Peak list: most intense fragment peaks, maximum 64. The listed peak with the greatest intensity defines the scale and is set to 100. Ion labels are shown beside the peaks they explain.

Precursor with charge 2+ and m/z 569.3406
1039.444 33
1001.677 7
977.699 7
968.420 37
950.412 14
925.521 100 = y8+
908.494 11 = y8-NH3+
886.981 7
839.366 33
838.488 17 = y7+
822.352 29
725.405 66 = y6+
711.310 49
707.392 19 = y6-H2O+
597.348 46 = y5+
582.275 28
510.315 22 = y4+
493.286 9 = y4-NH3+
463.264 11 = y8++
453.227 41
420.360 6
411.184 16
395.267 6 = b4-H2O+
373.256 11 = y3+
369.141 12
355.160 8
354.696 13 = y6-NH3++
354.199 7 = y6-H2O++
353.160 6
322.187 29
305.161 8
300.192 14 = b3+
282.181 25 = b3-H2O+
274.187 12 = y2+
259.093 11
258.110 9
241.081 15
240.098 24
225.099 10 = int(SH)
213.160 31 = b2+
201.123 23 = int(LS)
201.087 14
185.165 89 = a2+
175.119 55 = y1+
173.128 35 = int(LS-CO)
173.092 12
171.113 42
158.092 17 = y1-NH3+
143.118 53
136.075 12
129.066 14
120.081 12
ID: VLSIQSHVVR
Probability correct: 0.99
Could also be: none
PTMs: none; Elemental formula: C50H88N16O14; Monoisotopic mass: 1136.6666 Da; Precursor error: +0.0 ppm; Intensity explained: 52%; Bond coverage: 8 of 9; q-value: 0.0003; Residues whose order the peaks leave open: V1-L2

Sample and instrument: Origin (species): Mus musculus. Conditions of this sample: material: small intestine-derived extracellular vesicles; treatment: high-fat diet; extract: ultracentrifugation and sucrose cushion EV pellet. enzyme=trypsin. The mass spectrometer was Q Exactive HF.